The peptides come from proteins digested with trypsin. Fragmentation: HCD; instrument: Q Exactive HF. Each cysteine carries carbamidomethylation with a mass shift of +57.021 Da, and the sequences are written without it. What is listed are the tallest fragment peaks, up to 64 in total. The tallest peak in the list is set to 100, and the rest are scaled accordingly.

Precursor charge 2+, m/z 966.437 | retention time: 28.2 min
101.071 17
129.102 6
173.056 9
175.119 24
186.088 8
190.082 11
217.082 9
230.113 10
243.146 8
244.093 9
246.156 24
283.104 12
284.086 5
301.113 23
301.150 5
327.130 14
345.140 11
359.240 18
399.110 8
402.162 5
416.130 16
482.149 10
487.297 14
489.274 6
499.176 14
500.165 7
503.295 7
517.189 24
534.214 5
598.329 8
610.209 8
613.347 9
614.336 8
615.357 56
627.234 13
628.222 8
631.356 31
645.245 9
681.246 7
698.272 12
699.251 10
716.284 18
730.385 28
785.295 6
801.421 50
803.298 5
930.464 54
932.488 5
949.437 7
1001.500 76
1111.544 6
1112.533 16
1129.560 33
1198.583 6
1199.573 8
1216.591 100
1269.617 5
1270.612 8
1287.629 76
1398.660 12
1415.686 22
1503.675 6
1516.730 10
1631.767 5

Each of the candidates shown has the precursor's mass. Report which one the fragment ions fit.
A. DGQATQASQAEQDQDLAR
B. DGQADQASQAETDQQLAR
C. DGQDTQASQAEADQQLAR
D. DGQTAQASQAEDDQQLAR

C - DGQDTQASQAEADQQLAR. Matching the b and y ions to the spectrum gives 6 for A, 9 for B, 20 for C and 10 for D.

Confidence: very high
Fragment assignments:
1216.591	y11
1001.500	y9
1287.629	y12
615.357	y5
930.464	y8
801.421	y7
1129.560	y10
730.385	y6
175.119	y1
517.189	b5
246.156	y2
301.113	b3
1415.686	y13
716.284	b7
359.240	y3
101.071	immonium Q
1112.533	y10-NH3
487.297	y4
499.176	b5-H2O
327.130	int QDT-H2O
627.234	b6-H2O
283.104	b3-H2O
698.272	b7-H2O
1398.660	y13-NH3
345.140	int QDT
230.113	int TQ
1516.730	y14
244.093	int QD
645.245	b6
217.082	int DT
173.056	b2
628.222	b6-NH3
1270.612	y12-NH3
598.329	y5-NH3
186.088	int GQ
1199.573	y11-NH3
399.110	b4-NH3
500.165	b5-NH3
1111.544	y10-H2O
1198.583	y11-H2O
301.150	int TQA
1631.767	y15
402.162	int GQDT
284.086	b3-NH3
1269.617	y12-H2O